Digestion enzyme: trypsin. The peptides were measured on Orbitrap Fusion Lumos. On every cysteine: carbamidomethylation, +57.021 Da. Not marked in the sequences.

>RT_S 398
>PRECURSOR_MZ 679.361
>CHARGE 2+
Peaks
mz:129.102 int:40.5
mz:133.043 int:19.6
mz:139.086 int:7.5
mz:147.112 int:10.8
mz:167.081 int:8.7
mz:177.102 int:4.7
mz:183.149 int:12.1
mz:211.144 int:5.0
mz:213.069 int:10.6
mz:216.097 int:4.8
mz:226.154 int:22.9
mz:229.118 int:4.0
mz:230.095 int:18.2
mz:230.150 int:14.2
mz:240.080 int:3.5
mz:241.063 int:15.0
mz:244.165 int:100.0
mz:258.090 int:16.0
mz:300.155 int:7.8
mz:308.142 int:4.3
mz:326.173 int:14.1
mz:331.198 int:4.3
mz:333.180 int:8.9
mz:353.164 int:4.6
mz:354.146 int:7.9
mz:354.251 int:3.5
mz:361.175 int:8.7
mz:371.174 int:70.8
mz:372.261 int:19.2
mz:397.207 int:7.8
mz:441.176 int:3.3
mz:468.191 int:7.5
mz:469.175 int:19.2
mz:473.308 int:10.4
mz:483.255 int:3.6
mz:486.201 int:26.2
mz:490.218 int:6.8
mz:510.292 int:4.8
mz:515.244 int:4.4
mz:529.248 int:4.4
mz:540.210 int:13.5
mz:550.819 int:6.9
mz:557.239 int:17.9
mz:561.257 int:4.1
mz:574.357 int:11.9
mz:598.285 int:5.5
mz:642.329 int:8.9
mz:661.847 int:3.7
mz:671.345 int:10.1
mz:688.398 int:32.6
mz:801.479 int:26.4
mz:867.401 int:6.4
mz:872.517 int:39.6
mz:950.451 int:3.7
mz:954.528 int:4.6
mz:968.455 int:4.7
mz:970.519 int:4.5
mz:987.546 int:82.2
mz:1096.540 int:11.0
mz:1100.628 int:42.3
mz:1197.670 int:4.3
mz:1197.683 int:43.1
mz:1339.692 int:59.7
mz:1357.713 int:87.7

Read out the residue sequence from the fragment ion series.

The 2+ precursor ion, m/z 679.361, has neutral mass 1356.707 Da.

Stepping through the y ions from the C-terminus, beginning from water plus a proton (19.018):
y1 147.112: +128.094 = K
y2 244.165: +97.053 = P
y3 372.261: +128.096 = K
y4 473.308: +101.047 = T
y5 574.357: +101.049 = T
y6 688.398: +114.041 = N
y7 801.479: +113.081 = L/I
y8 872.517: +71.038 = A
y9 987.546: +115.029 = D
y10 1100.628: +113.082 = L/I
y11 1197.683: +97.055 = P
Last y ion to whole peptide (MH+): 160.03 = C(+57.02)

Here is the b series, read from the N-terminus and starting from a proton (1.007):
b2 258.090: +257.083 = possibly C(+57.02) + P, or E + Q (order not shown)
b3 371.174: +113.084 = L/I
b4 486.201: +115.027 = D
b5 557.239: +71.038 = A

We match the spectrum to CPLDALNTTKPK, calculated mass 1356.707 Da. The mass differences alone cannot distinguish L from I.

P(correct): 99%
Peaks accounted for:
m/z 129.102: y1-H2O
m/z 133.043: a1
m/z 147.112: y1
m/z 183.149: internal PL-CO
m/z 211.144: internal PL
m/z 216.097: internal NT
m/z 226.154: y2-H2O
m/z 229.118: internal LD
m/z 230.095: a2
m/z 230.150: internal TK
m/z 240.080: b2-H2O
m/z 244.165: y2
m/z 258.090: b2
m/z 300.155: internal LDA
m/z 326.173: internal PLD
m/z 331.198: internal TTK
m/z 353.164: b3-H2O
m/z 354.251: y3-H2O
m/z 371.174: b3
m/z 372.261: y3
m/z 397.207: internal PLDA
m/z 468.191: b4-H2O
m/z 473.308: y4
m/z 486.201: b4
m/z 510.292: internal PLDAL
m/z 550.819: y10++
m/z 557.239: b5
m/z 574.357: y5
m/z 688.398: y6
m/z 801.479: y7
m/z 867.401: b8-H2O
m/z 872.517: y8
m/z 968.455: b9-H2O
m/z 970.519: y9-NH3
m/z 987.546: y9
m/z 1096.540: b10-H2O
m/z 1100.628: y10
m/z 1197.683: y11
m/z 1357.713: p